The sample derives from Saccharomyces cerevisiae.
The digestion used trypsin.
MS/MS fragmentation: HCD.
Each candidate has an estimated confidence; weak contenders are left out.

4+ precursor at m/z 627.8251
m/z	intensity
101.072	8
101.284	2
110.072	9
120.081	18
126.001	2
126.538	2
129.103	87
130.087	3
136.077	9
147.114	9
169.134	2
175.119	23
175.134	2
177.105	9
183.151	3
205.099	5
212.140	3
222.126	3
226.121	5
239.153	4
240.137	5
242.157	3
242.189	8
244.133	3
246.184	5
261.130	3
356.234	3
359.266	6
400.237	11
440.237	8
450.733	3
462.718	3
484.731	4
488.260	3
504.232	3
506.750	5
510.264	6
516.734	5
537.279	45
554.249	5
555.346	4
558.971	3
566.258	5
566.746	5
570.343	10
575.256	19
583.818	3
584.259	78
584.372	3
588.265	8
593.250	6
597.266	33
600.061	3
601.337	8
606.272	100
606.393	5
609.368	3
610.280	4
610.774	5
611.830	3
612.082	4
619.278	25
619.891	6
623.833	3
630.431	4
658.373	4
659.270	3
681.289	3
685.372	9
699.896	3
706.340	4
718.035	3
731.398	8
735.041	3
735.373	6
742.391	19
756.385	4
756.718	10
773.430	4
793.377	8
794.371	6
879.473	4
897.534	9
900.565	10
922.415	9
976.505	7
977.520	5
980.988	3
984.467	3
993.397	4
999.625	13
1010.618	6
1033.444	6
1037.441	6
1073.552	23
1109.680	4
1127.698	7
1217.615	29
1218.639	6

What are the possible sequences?
LKDKDGNEFM[+15.9949]LKPPHGDGLPQR
Posterior probability: 99%

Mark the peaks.
y_1: 175.12
y_3: 400.24
y_5: 570.34
y_6: 685.37
y_7: 742.39
y_8^2: 440.24
y_9: 976.51
y_10: 1073.55
y_10^2: 537.28
y_11^2: 601.34
y_13^2: 731.40
y_19^3: 718.04
y_20^3: 756.39
b_2: 242.19
b_8^2: 450.73
prec-CH4SO^4: 611.83
immonium Q: 101.07
immonium H: 110.07
immonium F: 120.08
prec-CH4SO^4 13C: 612.08
y_20^3 13C: 756.72
Looks chimeric with: KQVGNVATVLVK (2+, m/z 628.39): y_1 147.11, y_2 246.18, b_3 356.23, y_6 630.43, y_9 900.57, b_10 1010.62, b_11 1109.68, y_11 1127.70